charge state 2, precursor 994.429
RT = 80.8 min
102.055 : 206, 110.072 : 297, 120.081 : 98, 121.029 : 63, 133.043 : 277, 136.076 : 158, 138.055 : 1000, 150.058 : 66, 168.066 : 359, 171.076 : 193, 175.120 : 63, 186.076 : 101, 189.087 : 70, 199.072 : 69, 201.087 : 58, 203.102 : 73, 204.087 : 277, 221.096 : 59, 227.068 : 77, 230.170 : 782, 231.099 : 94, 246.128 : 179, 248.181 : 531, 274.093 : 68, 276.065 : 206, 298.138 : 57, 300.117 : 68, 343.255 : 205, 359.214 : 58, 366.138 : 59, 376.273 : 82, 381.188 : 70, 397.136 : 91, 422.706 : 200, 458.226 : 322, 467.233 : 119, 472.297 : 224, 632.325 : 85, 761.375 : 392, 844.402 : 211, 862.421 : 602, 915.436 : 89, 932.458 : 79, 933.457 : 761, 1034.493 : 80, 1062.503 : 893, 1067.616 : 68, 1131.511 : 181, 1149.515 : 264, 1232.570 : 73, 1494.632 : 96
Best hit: [+229.1629]-IEC[+57.0215]ETAESTEDC[+57.0215]IAM, probability 0.99
Modifications: a TMT 6/10/11-plex tag on the N-terminus, carbamidomethylation on C3 and carbamidomethylation on C12 | Bonds covered: 11 of 14 | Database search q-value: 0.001 | Source protein: Serotransferrin (TF, A0ABI7XZV6) | Residues: 390-404 | Peptide ends: one end was not made by the enzyme | Residues the ladder does not order: T9-D11, C12-I13
Annotation: 102.055 [imm E]; 133.043 [imm C(cam)]; 150.058 [y1]; 221.096 [y2]; 230.170 [cleaved tag]; 343.255 [b1]; 472.297 [b2]; 632.325 [b3]; 761.375 [b4]; 844.402 [b5-H2O]; 862.421 [b5]; 915.436 [b6-H2O]; 933.457 [b6]; 1062.503 [b7]; 1131.511 [b8-H2O]; 1149.515 [b8]; 1232.570 [b9-H2O]; 1494.632 [b11]

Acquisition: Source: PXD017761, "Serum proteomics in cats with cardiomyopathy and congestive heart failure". Derived from Felis catus. The sample: material: serum. The protein sample was treated with trypsin for digestion. Acquisition instrument: Q Exactive.